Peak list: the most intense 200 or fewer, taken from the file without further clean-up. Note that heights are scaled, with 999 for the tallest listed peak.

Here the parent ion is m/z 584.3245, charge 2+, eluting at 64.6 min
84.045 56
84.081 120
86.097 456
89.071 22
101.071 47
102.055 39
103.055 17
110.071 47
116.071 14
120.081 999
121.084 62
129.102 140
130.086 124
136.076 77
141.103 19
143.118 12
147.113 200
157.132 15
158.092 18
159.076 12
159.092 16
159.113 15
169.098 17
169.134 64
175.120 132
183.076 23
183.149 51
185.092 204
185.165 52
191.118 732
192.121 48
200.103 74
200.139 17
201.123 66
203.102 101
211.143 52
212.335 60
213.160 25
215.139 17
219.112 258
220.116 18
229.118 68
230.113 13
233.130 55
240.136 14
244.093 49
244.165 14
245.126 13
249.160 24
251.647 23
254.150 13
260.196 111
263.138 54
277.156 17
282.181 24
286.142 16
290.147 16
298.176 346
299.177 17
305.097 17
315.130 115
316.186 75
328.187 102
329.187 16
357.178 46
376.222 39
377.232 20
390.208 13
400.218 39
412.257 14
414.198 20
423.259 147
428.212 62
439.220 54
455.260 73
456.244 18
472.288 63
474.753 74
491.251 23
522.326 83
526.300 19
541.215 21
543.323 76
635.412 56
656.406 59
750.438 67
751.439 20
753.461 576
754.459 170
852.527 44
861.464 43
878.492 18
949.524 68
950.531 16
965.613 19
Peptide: AFAQDIVYLK
How sure: 99%
Mass error: +0.8 ppm | Backbone bonds with an ion: 8 of 9 | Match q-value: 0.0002
Peak assignments: 84.05: imm. Q-NH3; 84.08: imm. K-NH3; 86.10: imm. L/I; 101.07: imm. Q; 120.08: imm. F; 121.08: imm. F+i; 129.10: y1-H2O; 130.09: y1-NH3; 136.08: imm. Y; 147.11: y1; 185.17: IV-CO internal; 191.12: a2; 192.12: a2+i; 200.10: AQ internal; 201.12: DI-CO internal; 213.16: IV internal; 219.11: b2; 220.12: b2+i; 229.12: DI internal; 244.09: QD internal; 249.16: YL-CO internal; 260.20: y2; 263.14: VY internal; 277.16: YL internal; 290.15: b3; 315.13: AQD internal; 328.19: DIV internal; 329.19: DIV internal+i; 357.18: QDI internal; 376.22: IVY internal; 423.26: y3; 428.21: AQDI internal; 456.24: QDIV internal; 491.25: DIVY internal; 522.33: y4; 635.41: y5; 750.44: y6; 751.44: y6+i; 861.46: y7-NH3; 878.49: y7; 949.52: y8; 950.53: y8+i

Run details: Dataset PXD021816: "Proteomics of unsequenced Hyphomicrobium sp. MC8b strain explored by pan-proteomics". Sample origin: Hyphomicrobium sp. MC8b. Sample conditions: strain: MC8b; material: cells; medium: mineral minimal medium; time: exponential phase; genome: PRJEB40967. Protease used: trypsin. Instrument = Q Exactive HF.